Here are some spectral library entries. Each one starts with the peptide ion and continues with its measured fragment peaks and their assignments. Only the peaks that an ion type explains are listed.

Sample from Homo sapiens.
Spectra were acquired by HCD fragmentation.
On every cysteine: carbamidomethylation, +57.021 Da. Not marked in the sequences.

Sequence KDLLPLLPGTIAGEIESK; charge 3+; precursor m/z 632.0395
x: 129.105 rel_int: 0.205 annotation: y1-H2O, x: 130.088 rel_int: 0.056 annotation: y1-NH3, x: 147.115 rel_int: 0.081 annotation: y1
x: 155.084 rel_int: 0.230 annotation: int. PG, x: 157.135 rel_int: 0.028 annotation: int. IA-CO, x: 183.152 rel_int: 0.165 annotation: int. LP-CO
x: 185.132 rel_int: 0.029 annotation: int. IA, x: 187.074 rel_int: 0.037 annotation: int. GE, x: 187.146 rel_int: 0.047 annotation: int. TI-CO
x: 197.131 rel_int: 0.062 annotation: int. TI-H2O, x: 211.147 rel_int: 0.268 annotation: int. LP, x: 215.141 rel_int: 0.073 annotation: int. TI
x: 216.137 rel_int: 0.046 annotation: a2, x: 234.148 rel_int: 0.441 annotation: y2, x: 238.121 rel_int: 0.275 annotation: int. PGT-H2O
x: 244.133 rel_int: 0.056 annotation: b2, x: 256.132 rel_int: 0.373 annotation: int. PGT, x: 324.233 rel_int: 0.268 annotation: int. LLP
x: 345.181 rel_int: 0.051 annotation: y3-H2O, x: 357.217 rel_int: 0.175 annotation: b3, x: 363.195 rel_int: 0.089 annotation: y3
x: 369.217 rel_int: 0.070 annotation: int. LPGT, x: 440.257 rel_int: 0.056 annotation: int. PGTIA, x: 470.303 rel_int: 0.344 annotation: b4
x: 476.282 rel_int: 0.175 annotation: y4, x: 542.302 rel_int: 0.049 annotation: y11-H2O++, x: 551.299 rel_int: 0.205 annotation: y11++
x: 567.356 rel_int: 0.194 annotation: b5, x: 605.326 rel_int: 0.056 annotation: y5, x: 652.450 rel_int: 0.175 annotation: a6
x: 662.340 rel_int: 0.663 annotation: y6, x: 662.436 rel_int: 0.060 annotation: b6-H2O, x: 680.443 rel_int: 0.900 annotation: b6
x: 733.381 rel_int: 1.000 annotation: y7, x: 765.535 rel_int: 0.182 annotation: a7, x: 793.530 rel_int: 1.000 annotation: b7
x: 846.471 rel_int: 0.245 annotation: y8, x: 947.522 rel_int: 0.075 annotation: y9, x: 1004.542 rel_int: 0.222 annotation: y10
x: 1030.654 rel_int: 0.177 annotation: b10-H2O, x: 1048.659 rel_int: 0.140 annotation: b10, x: 1083.587 rel_int: 0.275 annotation: y11-H2O
x: 1101.590 rel_int: 0.537 annotation: y11
Estimated probability: 99%